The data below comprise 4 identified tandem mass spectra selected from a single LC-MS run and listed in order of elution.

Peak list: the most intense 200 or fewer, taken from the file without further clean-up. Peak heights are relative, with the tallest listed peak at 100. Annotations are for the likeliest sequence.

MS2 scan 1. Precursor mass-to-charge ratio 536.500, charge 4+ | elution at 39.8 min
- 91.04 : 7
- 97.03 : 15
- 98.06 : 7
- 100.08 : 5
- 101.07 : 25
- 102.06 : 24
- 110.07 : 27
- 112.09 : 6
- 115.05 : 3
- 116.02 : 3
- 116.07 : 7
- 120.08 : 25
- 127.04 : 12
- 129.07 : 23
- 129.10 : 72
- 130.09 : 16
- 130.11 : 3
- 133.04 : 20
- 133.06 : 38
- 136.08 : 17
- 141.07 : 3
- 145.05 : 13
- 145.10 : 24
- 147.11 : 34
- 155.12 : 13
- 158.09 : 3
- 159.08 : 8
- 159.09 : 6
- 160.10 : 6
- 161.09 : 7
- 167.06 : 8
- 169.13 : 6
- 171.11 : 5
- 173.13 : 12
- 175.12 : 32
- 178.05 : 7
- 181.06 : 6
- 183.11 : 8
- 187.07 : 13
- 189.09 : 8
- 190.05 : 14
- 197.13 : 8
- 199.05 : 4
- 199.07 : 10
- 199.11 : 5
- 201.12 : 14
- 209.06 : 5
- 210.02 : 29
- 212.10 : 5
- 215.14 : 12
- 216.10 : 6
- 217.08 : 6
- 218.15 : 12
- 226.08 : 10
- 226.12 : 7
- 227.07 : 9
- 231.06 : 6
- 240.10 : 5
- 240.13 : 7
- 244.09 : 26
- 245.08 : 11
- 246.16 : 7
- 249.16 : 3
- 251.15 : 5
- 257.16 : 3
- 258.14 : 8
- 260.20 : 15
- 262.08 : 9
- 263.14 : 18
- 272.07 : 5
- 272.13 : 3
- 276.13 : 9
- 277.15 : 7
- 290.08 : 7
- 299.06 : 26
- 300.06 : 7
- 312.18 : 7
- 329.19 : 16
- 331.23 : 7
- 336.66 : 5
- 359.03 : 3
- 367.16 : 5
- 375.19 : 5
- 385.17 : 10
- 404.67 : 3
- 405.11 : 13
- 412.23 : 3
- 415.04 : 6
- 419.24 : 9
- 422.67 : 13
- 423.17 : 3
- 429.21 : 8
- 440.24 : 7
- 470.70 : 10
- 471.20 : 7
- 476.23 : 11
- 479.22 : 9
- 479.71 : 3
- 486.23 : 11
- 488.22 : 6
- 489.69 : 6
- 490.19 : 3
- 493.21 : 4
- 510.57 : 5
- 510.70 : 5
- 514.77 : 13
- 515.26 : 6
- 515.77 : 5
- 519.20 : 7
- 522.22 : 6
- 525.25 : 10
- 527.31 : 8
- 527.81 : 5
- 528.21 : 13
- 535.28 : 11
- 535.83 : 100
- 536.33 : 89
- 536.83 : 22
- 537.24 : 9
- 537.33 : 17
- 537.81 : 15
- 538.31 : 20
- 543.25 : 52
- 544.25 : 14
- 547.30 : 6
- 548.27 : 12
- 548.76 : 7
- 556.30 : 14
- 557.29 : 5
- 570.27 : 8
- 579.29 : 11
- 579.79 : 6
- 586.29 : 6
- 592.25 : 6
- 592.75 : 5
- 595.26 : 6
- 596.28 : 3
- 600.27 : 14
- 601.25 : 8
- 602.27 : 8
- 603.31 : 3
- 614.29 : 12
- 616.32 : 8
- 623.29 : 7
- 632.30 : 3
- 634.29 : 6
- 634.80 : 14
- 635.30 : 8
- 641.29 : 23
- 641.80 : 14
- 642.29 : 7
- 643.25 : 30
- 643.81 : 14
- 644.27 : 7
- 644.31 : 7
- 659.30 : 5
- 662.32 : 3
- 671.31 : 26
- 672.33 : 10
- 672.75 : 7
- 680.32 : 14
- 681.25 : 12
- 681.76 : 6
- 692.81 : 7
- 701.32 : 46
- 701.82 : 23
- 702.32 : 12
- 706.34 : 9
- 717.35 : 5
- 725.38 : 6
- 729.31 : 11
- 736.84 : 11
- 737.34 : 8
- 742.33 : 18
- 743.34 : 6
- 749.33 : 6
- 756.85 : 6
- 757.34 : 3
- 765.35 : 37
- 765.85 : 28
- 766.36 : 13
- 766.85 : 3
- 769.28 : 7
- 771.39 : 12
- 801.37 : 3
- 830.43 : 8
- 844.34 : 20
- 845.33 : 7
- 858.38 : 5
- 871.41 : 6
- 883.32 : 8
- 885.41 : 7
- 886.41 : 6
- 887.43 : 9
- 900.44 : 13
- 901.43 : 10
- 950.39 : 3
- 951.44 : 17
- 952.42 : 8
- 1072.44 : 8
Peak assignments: 263.14 [y2 +PF], 419.24 [y3 +R], 556.30 [y4 +H], 771.39 [y6 +QS], 900.44 [y7 +E], 514.77 [y8^2 +K], 579.29 [y9^2 +E], 643.81 [y10^2 +E], 701.32 [y11^2 +D], 736.84 [y12^2 +A], 765.35 [y13^2 +G], 510.57 [y13^3], 634.29 [y18^3], 429.21 [b5], 486.23 [b6 +G], 543.25 [b7 +G], 272.13 [b7^2], 614.29 [b8 +A], 671.31 [b9 +G], 634.80 [y10-H2O^2], 692.81 [y11-NH3^2], 756.85 [y13-NH3^2], 226.12 [b3-NH3], 596.28 [b8-H2O], 515.26 [a7], 586.29 [a8], 226.08 [internal-GGE-H2O], 244.09 [internal-GGE], 101.07 [imm. Q], 102.06 [imm. E], 110.07 [imm. H], 112.09 [imm. R-NH3], 120.08 [imm. F], 544.25 [b7 iso1], 579.79 [y9^2 iso1], 635.30 [y10-H2O^2 iso1], 644.31 [y10^2 iso1], 701.82 [y11^2 iso1], 765.85 [y13^2 iso1], 901.43 [y7 iso1]
Hits:
#1 KGGGEGGAGADEEKEQSHRPF: almost certain, 99%
Mods: none
Share of listed intensity explained: 26%
Order not fixed by the main ion series: K1-G3, G4-E5, Q16-S17, P20-F21

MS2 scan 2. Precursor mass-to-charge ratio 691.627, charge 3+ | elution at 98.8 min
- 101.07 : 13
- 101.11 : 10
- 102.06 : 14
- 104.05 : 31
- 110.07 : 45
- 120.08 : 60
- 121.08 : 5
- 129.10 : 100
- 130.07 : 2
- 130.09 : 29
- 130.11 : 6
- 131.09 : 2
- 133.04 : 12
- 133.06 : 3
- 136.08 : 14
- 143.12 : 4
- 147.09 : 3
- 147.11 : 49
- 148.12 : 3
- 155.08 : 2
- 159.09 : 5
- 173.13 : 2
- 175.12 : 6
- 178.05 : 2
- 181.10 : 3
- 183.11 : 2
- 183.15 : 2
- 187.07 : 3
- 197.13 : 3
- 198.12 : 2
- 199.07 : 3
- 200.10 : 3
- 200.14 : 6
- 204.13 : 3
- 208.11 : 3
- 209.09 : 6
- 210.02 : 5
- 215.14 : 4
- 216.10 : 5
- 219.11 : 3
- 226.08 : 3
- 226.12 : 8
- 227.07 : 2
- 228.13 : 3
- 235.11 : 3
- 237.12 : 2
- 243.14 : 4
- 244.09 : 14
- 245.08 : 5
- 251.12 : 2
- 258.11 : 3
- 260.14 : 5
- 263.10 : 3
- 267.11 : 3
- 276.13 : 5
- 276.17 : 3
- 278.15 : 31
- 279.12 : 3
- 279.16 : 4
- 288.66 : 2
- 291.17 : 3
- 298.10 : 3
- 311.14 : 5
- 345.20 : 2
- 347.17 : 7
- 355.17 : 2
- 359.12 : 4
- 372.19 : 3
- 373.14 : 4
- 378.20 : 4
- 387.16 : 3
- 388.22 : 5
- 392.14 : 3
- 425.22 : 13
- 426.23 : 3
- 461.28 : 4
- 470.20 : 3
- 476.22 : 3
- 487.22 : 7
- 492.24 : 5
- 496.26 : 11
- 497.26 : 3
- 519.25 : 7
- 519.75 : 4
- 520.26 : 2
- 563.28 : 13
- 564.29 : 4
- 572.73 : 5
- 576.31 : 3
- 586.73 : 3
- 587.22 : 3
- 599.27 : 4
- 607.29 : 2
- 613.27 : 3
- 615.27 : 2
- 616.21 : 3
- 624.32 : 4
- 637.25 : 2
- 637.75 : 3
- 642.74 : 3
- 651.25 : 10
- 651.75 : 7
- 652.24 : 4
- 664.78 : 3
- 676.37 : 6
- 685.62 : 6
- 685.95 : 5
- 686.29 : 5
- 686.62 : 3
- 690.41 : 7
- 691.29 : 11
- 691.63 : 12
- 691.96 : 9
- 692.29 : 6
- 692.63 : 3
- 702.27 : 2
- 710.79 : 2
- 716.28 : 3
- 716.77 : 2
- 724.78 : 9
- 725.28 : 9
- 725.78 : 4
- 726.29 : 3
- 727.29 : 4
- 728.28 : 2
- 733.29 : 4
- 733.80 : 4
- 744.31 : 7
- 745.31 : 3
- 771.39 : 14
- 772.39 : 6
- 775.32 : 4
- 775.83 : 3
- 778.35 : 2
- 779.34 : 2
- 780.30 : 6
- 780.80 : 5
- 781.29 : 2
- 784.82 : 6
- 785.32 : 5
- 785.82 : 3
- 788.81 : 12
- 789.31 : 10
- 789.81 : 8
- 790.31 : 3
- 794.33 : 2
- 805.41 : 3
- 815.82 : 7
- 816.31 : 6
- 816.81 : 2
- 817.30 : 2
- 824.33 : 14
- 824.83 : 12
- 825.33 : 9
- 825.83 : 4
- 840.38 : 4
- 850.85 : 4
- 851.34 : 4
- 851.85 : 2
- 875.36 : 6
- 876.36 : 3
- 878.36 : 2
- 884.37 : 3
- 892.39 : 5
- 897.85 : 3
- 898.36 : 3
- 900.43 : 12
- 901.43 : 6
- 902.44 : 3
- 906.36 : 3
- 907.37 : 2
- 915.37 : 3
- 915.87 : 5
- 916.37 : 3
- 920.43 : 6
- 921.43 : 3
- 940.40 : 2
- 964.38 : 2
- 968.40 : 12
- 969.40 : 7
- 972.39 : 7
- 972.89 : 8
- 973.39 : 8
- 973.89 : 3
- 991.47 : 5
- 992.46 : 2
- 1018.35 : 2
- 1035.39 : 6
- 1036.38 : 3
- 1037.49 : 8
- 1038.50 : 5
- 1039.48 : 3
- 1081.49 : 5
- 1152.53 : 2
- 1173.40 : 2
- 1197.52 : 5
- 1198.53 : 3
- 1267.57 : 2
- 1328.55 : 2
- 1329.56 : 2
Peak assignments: 147.11 [y1 +K], 278.15 [y2 +M], 425.22 [y3 +F], 496.26 [y4 +A], 624.32 [y5 +Q], 771.39 [y6 +F], 900.43 [y7 +E], 1037.49 [y8 +H], 519.25 [y8^2], 1197.52 [y9 +C[Carbamidomethyl]], 599.27 [y9^2], 1328.55 [y10 +M], 664.78 [y10^2], 850.85 [y13^2 +DQE], 915.37 [y14^2 +E], 972.39 [y15^2 +N], 243.14 [b2 +KN], 372.19 [b3 +E], 487.22 [b4 +D], 615.27 [b5 +Q], 744.31 [b6 +E], 875.36 [b7 +M], 1035.39 [b8 +C[Carbamidomethyl]], 586.73 [b9^2 +H], 651.25 [b10^2 +E], 724.78 [b11^2 +F], 788.81 [b12^2 +Q], 824.33 [b13^2 +A], 129.10 [y1-H2O], 130.09 [y1-NH3], 260.14 [y2-H2O], 607.29 [y5-NH3], 784.82 [y12-NH3^2], 906.36 [y14-H2O^2], 226.12 [b2-NH3], 355.17 [b3-NH3], 235.11 [b4-H2O^2], 727.29 [b6-NH3], 1018.35 [b8-NH3], 642.74 [b10-NH3^2], 780.30 [b12-NH3^2], 815.82 [b13-NH3^2], 101.11 [a1], 685.62 [prec-NH3^3], 691.29 [prec^3], 200.10 [internal-QA], 216.10 [internal-NE-CO], 219.11 [internal-AF], 226.08 [internal-NE-H2O], 227.07 [internal-ED-H2O], 244.09 [internal-NE], 245.08 [internal-ED], 258.11 [internal-QE], 267.11 [internal-HE], 276.13 [internal-FQ], 298.10 [internal-C[Carbamidomethyl]H], 347.17 [internal-FQA], 359.12 [internal-NED], 373.14 [internal-EDQ], 476.22 [internal-EFQA], 101.07 [imm. Q], 102.06 [imm. E], 104.05 [imm. M], 110.07 [imm. H], 120.08 [imm. F], 133.04 [imm. C(cam)], 121.08 [imm. F iso1], 130.11 [y1-H2O iso1], 131.09 [y1-NH3 iso1], 148.12 [y1 iso1], 279.16 [y2 iso1], 426.23 [y3 iso1], 497.26 [y4 iso1], 519.75 [y8^2 iso1], 651.75 [b10^2 iso1], 652.24 [b10^2 iso2], 685.95 [prec-NH3^3 iso1], 686.29 [prec-NH3^3 iso2], 686.62 [prec-NH3^3 iso3], 691.63 [prec^3 iso1], 691.96 [prec^3 iso2], 692.29 [prec^3 iso3], 725.28 [b11^2 iso1], 725.78 [b11^2 iso2], 726.29 [b11^2 iso3], 772.39 [y6 iso1], 780.80 [b12-NH3^2 iso1], 785.32 [y12-NH3^2 iso1], 785.82 [y12-NH3^2 iso2], 789.31 [b12^2 iso1], 789.81 [b12^2 iso2], 790.31 [b12^2 iso3], 824.83 [b13^2 iso1], 825.33 [b13^2 iso2], 825.83 [b13^2 iso3], 851.34 [y13^2 iso1], 851.85 [y13^2 iso2], 876.36 [b7 iso1], 901.43 [y7 iso1], 902.44 [y7 iso2], 915.87 [y14^2 iso1], 916.37 [y14^2 iso2], 972.89 [y15^2 iso1], 973.39 [y15^2 iso2], 973.89 [y15^2 iso3], 1036.38 [b8 iso1], 1038.50 [y8 iso1], 1198.53 [y9 iso1], 1329.56 [y10 iso1]
Hits:
#1 KNEDQEMC[Carbamidomethyl]HEFQAFMK via the M+1 peak: highly likely, 90%
Mods: carbamidomethylation on C8
Share of listed intensity explained: 74%
Order not fixed by the main ion series: none

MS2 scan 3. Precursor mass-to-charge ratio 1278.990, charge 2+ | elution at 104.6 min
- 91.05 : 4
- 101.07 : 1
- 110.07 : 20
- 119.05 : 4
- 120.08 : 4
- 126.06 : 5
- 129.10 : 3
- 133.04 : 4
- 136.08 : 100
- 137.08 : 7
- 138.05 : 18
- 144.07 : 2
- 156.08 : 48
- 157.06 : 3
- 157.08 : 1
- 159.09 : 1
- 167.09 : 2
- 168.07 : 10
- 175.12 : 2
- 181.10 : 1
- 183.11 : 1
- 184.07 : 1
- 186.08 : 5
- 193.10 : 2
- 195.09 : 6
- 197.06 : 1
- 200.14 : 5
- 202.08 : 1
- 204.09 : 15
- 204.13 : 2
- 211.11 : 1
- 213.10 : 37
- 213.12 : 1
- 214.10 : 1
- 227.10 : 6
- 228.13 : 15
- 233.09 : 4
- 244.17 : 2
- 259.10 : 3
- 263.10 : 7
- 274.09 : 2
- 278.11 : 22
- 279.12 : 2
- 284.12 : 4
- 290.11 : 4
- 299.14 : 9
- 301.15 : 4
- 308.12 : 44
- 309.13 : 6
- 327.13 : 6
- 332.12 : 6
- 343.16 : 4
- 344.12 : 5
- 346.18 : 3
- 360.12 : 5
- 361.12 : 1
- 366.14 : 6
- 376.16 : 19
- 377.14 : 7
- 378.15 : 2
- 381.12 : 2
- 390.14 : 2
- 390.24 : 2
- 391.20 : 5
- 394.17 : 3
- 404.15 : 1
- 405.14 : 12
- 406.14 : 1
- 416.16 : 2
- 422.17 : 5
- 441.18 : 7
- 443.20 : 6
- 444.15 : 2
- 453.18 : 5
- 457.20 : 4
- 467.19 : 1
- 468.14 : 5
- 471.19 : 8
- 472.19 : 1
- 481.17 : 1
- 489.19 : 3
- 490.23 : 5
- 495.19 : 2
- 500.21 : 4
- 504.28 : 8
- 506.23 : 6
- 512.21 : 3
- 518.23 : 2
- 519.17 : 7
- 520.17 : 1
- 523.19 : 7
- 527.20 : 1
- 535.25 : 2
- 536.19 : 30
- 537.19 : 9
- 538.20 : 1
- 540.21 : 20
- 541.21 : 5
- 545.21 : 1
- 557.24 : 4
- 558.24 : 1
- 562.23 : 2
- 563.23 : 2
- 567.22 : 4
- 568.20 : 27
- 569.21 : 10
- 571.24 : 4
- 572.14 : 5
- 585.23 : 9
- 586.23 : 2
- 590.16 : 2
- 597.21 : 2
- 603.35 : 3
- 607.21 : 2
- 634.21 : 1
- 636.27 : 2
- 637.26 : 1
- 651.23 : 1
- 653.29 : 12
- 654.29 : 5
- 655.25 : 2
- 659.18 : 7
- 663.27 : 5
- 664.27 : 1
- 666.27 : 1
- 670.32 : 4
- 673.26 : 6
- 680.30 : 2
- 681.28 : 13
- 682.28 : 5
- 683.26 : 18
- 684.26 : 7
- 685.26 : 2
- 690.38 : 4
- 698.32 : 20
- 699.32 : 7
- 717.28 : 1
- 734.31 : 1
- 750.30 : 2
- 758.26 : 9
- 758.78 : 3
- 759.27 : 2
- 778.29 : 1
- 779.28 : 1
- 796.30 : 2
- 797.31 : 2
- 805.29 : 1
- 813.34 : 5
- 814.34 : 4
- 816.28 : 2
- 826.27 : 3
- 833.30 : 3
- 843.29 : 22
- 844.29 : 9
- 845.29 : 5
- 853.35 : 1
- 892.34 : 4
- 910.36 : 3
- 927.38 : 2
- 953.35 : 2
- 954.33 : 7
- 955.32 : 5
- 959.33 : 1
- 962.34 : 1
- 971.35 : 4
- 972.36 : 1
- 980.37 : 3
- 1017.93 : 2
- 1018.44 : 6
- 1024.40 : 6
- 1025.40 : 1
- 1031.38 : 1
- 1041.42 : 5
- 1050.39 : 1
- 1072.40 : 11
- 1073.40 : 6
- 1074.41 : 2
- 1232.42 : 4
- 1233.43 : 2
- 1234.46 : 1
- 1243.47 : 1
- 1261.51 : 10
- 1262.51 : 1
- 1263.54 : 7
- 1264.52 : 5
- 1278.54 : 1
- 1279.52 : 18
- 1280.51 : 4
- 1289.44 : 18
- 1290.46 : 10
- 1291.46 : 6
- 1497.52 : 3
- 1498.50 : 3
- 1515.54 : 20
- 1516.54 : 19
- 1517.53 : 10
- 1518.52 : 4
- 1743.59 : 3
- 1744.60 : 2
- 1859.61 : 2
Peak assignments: 156.08 [y1 +H], 213.10 [y2 +G], 376.16 [y3 +Y], 536.19 [y4 +C[Carbamidomethyl]], 683.26 [y5 +F], 843.29 [y6 +C[Carbamidomethyl]], 971.35 [y7 +Q], 1072.40 [y8 +T], 1232.42 [y9 +C[Carbamidomethyl]], 1289.44 [y10 +G], 1515.54 [y12 +PE], 308.12 [b3 +SGY], 471.19 [b4 +Y], 585.23 [b5 +N], 698.32 [b6 +L], 813.34 [b7 +D], 927.38 [b9 +GG], 1041.42 [b10 +N], 195.09 [y2-H2O], 954.33 [y7-NH3], 1497.52 [y12-H2O], 290.11 [b3-H2O], 453.18 [b4-H2O], 567.22 [b5-H2O], 568.20 [b5-NH3], 680.30 [b6-H2O], 681.28 [b6-NH3], 796.30 [b7-NH3], 910.36 [b9-NH3], 1024.40 [b10-NH3], 443.20 [a4], 557.24 [a5], 670.32 [a6], 200.14 [internal-NL-CO], 227.10 [internal-PE], 228.13 [internal-NL], 278.11 [internal-YN], 284.12 [internal-PEG], 299.14 [internal-YY-CO], 327.13 [internal-YY], 343.16 [internal-NLD], 344.12 [internal-DGGN], 381.12 [internal-C[Carbamidomethyl]YG], 390.14 [internal-C[Carbamidomethyl]TQ], 391.20 [internal-YNL], 444.15 [internal-PEGC[Carbamidomethyl]], 468.14 [internal-C[Carbamidomethyl]FC[Carbamidomethyl]], 506.23 [internal-YNLD], 673.26 [internal-PEGC[Carbamidomethyl]TQ], 101.07 [imm. Q], 110.07 [imm. H], 120.08 [imm. F], 133.04 [imm. C(cam)], 136.08 [imm. Y], 137.08 [imm. Y iso1], 157.08 [y1 iso1], 214.10 [y2 iso1], 279.12 [internal-YN iso1], 309.13 [b3 iso1], 472.19 [b4 iso1], 537.19 [y4 iso1], 538.20 [y4 iso2], 558.24 [a5 iso1], 569.21 [b5-NH3 iso1], 684.26 [y5 iso1], 685.26 [y5 iso2], 699.32 [b6 iso1], 797.31 [b7-NH3 iso1], 814.34 [b7 iso1], 844.29 [y6 iso1], 845.29 [y6 iso2], 955.32 [y7-NH3 iso1], 1025.40 [b10-NH3 iso1], 1073.40 [y8 iso1], 1074.41 [y8 iso2], 1233.43 [y9 iso1], 1290.46 [y10 iso1], 1291.46 [y10 iso2], 1516.54 [y12 iso1]
Hits:
#1 SGYYNLDGGNPEGC[Carbamidomethyl]TQC[Carbamidomethyl]FC[Carbamidomethyl]YGH via the M+1 peak: highly likely, 90%
Mods: carbamidomethylation on C14, carbamidomethylation on C17 and carbamidomethylation on C19
Share of listed intensity explained: 63%
Order not fixed by the main ion series: S1-Y3, P11-E12

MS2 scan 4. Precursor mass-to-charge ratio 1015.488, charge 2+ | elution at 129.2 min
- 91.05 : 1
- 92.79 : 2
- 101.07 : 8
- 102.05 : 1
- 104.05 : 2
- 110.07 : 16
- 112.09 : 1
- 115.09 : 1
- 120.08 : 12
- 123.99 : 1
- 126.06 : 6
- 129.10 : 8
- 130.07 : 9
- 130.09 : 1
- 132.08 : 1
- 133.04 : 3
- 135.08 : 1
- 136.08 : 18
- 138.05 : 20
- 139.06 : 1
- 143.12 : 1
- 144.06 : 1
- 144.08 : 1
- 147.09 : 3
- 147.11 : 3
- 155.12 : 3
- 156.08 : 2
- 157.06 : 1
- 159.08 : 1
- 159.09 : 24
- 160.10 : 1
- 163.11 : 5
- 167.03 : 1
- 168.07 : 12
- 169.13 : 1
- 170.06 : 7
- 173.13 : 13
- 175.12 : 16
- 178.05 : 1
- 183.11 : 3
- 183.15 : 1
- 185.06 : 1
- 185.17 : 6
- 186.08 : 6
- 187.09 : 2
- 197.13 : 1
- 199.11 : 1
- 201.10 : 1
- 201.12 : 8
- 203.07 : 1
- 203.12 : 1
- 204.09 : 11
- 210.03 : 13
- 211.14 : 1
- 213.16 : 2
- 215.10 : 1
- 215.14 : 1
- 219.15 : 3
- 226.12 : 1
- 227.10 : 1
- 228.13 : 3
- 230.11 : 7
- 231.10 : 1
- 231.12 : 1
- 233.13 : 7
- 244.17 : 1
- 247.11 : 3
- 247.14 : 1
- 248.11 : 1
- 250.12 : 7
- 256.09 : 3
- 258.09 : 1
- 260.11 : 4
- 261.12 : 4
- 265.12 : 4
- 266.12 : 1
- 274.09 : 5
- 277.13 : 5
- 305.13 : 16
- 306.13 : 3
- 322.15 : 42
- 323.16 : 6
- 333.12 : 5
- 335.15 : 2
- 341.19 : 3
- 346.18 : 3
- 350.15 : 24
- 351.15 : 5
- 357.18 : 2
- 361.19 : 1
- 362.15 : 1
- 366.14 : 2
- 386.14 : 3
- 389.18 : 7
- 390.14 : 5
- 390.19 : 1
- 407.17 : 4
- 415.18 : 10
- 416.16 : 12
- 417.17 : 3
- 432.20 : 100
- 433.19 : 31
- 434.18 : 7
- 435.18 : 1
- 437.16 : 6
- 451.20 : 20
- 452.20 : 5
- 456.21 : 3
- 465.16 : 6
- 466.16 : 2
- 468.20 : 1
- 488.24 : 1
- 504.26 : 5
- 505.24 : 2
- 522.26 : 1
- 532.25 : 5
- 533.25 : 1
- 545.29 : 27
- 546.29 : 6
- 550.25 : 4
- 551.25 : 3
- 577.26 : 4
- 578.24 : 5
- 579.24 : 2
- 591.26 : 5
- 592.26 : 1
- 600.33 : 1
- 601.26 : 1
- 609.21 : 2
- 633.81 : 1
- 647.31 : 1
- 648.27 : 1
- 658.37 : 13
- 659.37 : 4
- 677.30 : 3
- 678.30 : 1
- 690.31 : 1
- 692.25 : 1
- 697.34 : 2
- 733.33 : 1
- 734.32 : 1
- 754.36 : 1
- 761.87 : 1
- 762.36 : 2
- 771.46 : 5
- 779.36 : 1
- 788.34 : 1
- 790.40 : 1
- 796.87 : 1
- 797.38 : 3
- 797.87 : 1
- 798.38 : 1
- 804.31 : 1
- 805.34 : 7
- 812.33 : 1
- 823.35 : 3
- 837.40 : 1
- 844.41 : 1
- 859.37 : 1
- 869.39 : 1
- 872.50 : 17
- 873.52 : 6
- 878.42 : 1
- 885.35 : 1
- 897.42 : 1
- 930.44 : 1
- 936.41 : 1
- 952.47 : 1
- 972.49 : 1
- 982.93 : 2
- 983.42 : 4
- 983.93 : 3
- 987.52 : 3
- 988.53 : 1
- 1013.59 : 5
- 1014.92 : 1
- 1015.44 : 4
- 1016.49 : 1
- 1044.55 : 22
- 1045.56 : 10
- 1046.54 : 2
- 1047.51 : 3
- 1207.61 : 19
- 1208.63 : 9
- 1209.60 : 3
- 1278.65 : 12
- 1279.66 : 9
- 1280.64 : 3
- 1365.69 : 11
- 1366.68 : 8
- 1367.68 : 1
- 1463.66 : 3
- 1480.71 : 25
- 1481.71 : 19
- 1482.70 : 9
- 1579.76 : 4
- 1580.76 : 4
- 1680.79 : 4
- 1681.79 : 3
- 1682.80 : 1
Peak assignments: 175.12 [y1 +R], 335.15 [y2 +C[Carbamidomethyl]], 432.20 [y3 +P], 545.29 [y4 +I], 658.37 [y5 +I], 771.46 [y6 +I], 872.50 [y7 +T], 987.52 [y8 +D], 1044.55 [y9 +G], 1207.61 [y10 +Y], 1278.65 [y11 +A], 1365.69 [y12 +S], 1480.71 [y13 +N[Deamidated]], 1579.76 [y14 +V], 790.40 [y14^2], 350.15 [b2 +WY], 451.20 [b3 +T], 823.35 [b7], 415.18 [y3-NH3], 433.19 [b3-H2O], 532.25 [b4-H2O], 648.27 [b5-NH3], 734.32 [b6-H2O], 805.34 [b7-H2O], 322.15 [a2], 173.13 [internal-TV-CO], 183.11 [internal-TV-H2O], 183.15 [internal-IP-CO], 185.06 [internal-N[Deamidated]S-H2O], 197.13 [internal-TI-H2O], 201.12 [internal-TV], 203.07 [internal-N[Deamidated]S], 211.14 [internal-IP], 215.10 [internal-VN[Deamidated]], 215.14 [internal-TI], 247.11 [internal-YT-H2O], 258.09 [internal-PC[Carbamidomethyl]], 265.12 [internal-YT], 437.16 [internal-N[Deamidated]SAY], 112.09 [imm. R-NH3], 133.04 [imm. C(cam)], 136.08 [imm. Y], 159.09 [imm. W], 160.10 [imm. W iso1], 248.11 [internal-YT-H2O iso1], 266.12 [internal-YT iso1], 323.16 [a2 iso1], 351.15 [b2 iso1], 452.20 [b3 iso1], 533.25 [b4-H2O iso1], 546.29 [y4 iso1], 659.37 [y5 iso1], 988.53 [y8 iso1], 1045.56 [y9 iso1], 1279.66 [y11 iso1], 1366.68 [y12 iso1], 1367.68 [y12 iso2], 1481.71 [y13 iso1], 1482.70 [y13 iso2], 1580.76 [y14 iso1]
Hits:
#1 WYTVN[Deamidated]SAYGDTIIIPC[Carbamidomethyl]R: almost certain, 99%
Mods: deamidation on N5 and carbamidomethylation on C16
Share of listed intensity explained: 57%
Order not fixed by the main ion series: W1-Y2

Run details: Derived from Homo sapiens. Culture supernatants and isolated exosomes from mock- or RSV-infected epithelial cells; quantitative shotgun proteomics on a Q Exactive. The spectra were recorded with HCD fragmentation.